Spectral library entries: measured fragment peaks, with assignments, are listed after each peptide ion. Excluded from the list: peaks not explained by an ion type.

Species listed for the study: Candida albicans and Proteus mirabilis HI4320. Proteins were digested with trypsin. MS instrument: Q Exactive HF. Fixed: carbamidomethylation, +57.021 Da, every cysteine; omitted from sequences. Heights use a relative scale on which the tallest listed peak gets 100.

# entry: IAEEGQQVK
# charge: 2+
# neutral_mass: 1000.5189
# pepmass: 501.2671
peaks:
129.1021 <29> [y1-H2O+]
130.0862 <23> [y1-NH3+]
147.1126 <29> [y1+]
157.1334 <100> [a2+]
173.0919 <19> [internal AE-CO]
185.1282 <70> [b2+]
186.0872 <28> [internal GQ]
200.1394 <9> [internal QV-CO]
201.0868 <26> [internal AE]
228.1345 <5> [internal QV]
231.0978 <5> [internal EE-CO]
241.0818 <13> [internal EE-H2O]
246.1816 <13> [y2+]
257.1246 <8> [internal QQ]
259.0927 <7> [internal EE]
297.1187 <38> [internal EGQ-H2O]
314.1433 <26> [internal GQQ]
315.1280 <20> [internal EGQ]
330.1273 <6> [internal AEE]
356.2305 <17> [y3-H2O+]
357.2136 <25> [y3-NH3+]
374.2405 <17> [y3+]
413.2129 <5> [internal GQQV]
443.1873 <13> [internal EGQQ]
484.2903 <5> [y4-H2O+]
485.2708 <8> [y4-NH3+]
559.3184 <47> [y5+]
670.3514 <11> [y6-H2O+]
671.3293 <7> [y6-NH3+]
688.3603 <35> [y6+]
799.3917 <14> [y7-H2O+]
817.4058 <38> [y7+]
871.4144 <6> [y8-NH3+]
888.4379 <46> [y8+]
Certainty: 99%

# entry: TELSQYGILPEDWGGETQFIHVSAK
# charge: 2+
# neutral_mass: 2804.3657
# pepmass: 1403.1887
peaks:
136.0760 <12> [Imm-Y]
147.1129 <13> [y1+]
201.1236 <16> [y2-NH3+]
203.1027 <26> [a2+]
209.1398 <14> [internal HV-CO]
216.0979 <39> [internal SQ]
218.1500 <14> [y2+]
231.0976 <100> [b2+]
237.1349 <18> [internal HV]
305.1821 <48> [y3+]
311.1720 <17> [internal LSQ-H2O]
326.1713 <16> [b3-H2O+]
329.1820 <26> [internal LSQ]
334.1763 <21> [internal YGI]
342.1296 <25> [internal PED]
344.1820 <55> [b3+]
379.1613 <12> [internal SQY]
404.2503 <27> [y4+]
413.2020 <23> [b4-H2O+]
431.2151 <21> [b4+]
436.1813 <14> [internal SQYG]
462.2327 <13> [internal QYGI]
559.2740 <17> [b5+]
654.3931 <25> [y6+]
704.3193 <13> [b6-H2O+]
722.3391 <13> [b6+]
761.3464 <28> [b7-H2O+]
779.3593 <22> [b7+]
801.4612 <25> [y7+]
874.4364 <16> [b8-H2O+]
892.4442 <16> [b8+]
1030.5707 <14> [y9+]
1273.6499 <17> [y12+]
1274.6553 <18> [y12+ M+1]
1459.7327 <24> [y13+]
1460.7371 <31> [y13+ M+1]
Certainty: 99%